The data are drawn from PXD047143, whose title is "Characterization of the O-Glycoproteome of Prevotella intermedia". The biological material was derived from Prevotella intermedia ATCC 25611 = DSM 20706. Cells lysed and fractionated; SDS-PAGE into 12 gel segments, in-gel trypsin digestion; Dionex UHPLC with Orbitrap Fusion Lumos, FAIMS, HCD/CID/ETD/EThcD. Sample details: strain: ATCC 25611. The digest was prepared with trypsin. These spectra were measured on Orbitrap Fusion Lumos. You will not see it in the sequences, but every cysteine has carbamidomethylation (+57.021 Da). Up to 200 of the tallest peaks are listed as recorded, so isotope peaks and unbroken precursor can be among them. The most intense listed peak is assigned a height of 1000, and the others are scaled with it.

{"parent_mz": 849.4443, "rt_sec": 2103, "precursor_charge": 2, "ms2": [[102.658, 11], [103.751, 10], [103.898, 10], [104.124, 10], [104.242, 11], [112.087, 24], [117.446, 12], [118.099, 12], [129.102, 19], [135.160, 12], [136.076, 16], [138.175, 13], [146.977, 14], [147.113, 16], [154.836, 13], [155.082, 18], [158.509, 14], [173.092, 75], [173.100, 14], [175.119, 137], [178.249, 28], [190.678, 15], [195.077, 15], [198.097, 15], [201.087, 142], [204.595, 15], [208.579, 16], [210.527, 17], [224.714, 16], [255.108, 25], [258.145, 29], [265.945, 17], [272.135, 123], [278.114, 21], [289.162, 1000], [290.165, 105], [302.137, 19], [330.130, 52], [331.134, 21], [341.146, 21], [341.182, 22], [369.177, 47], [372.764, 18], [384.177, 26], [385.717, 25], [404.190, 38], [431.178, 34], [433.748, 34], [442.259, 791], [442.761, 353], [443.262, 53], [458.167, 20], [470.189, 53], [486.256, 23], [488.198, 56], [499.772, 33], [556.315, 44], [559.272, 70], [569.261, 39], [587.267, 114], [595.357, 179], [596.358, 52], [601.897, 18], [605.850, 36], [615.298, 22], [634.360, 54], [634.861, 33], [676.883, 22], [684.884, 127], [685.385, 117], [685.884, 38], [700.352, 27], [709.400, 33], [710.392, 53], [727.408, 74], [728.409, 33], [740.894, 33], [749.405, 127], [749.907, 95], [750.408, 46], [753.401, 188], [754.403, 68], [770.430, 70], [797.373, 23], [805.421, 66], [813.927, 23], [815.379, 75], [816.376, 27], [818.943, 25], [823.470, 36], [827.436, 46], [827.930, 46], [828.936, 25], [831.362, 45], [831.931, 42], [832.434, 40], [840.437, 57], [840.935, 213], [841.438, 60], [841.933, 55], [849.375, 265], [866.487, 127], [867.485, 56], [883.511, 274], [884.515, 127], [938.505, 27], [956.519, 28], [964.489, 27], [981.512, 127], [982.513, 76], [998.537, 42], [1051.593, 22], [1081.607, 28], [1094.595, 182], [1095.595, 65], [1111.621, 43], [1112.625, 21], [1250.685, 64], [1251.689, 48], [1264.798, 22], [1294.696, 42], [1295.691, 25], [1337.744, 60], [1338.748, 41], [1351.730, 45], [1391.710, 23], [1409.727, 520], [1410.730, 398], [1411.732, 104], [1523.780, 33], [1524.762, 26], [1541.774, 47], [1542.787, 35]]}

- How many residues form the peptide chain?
  15 residues.

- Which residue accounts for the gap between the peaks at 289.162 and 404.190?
  The gap amounts to 115.028; the matching residue is aspartate (D) at residue mass 115.027.

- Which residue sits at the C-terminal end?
  Arginine, i.e. R.

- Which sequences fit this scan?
  1. AEETGVIDLPLRDNR: 99%

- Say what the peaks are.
  * 175.119 = y1
* 289.162 = y2
* 404.190 = y3
* 770.430 = y6
* 883.511 = y7
* 442.259 = y7++
* 998.537 = y8
* 499.772 = y8++
* 1111.621 = y9
* 556.315 = y9++
* 605.850 = y10++
* 634.360 = y11++
* 684.884 = y12++
* 749.405 = y13++
* 813.927 = y14++
* 201.087 = b2
* 330.130 = b3
* 431.178 = b4
* 488.198 = b5
* 587.267 = b6
* 700.352 = b7
* 815.379 = b8
* 1294.696 = b12
* 1409.727 = b13
* 1523.780 = b14
* 272.135 = y2-NH3
* 753.401 = y6-NH3
* 866.487 = y7-NH3
* 433.748 = y7-NH3++
* 981.512 = y8-NH3
* 1094.595 = y9-NH3
* 1250.685 = y11-NH3
* 1351.730 = y12-NH3
* 740.894 = y13-NH3++
* 805.421 = y14-NH3++
* 470.189 = b5-H2O
* 569.261 = b6-H2O
* 797.373 = b8-H2O
* 1391.710 = b13-H2O
* 173.092 = a2
* 302.137 = a3
* 559.272 = a6
* 840.437 = parent-H2O++
* 840.935 = parent-NH3++
* 258.145 = internal-TGV
* 112.087 = Imm-R-NH3
* 290.165 = y2 isotope
* 331.134 = b3 isotope
* 442.761 = y7++ isotope
* 443.262 = y7++ 2nd isotope
* 634.861 = y11++ isotope
* 685.385 = y12++ isotope
* 685.884 = y12++ 2nd isotope
* 749.907 = y13++ isotope
* 750.408 = y13++ 2nd isotope
* 754.403 = y6-NH3 isotope
* 816.376 = b8 isotope
* 841.438 = parent-NH3++ isotope
* 841.933 = parent-NH3++ 2nd isotope
* 867.485 = y7-NH3 isotope
* 884.515 = y7 isotope
* 982.513 = y8-NH3 isotope
* 1095.595 = y9-NH3 isotope
* 1112.625 = y9 isotope
* 1251.689 = y11-NH3 isotope
* 1295.691 = b12 isotope
* 1410.730 = b13 isotope
* 1411.732 = b13 2nd isotope

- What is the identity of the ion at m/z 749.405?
  The peak at m/z 749.405 is the ion y13++, which here means the last 13 residues (ETGVIDLPLRDNR), charge 2+.

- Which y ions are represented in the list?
  y1, y2, y3, y6, y7, y8, y9, y10, y11, y12, y13 and y14.

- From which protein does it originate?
  Peroxiredoxin (CTI18_03220, A0A2G8IA87), residues 252 to 266; number of other genes with the same peptide: 6.

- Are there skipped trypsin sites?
  1, located after R12.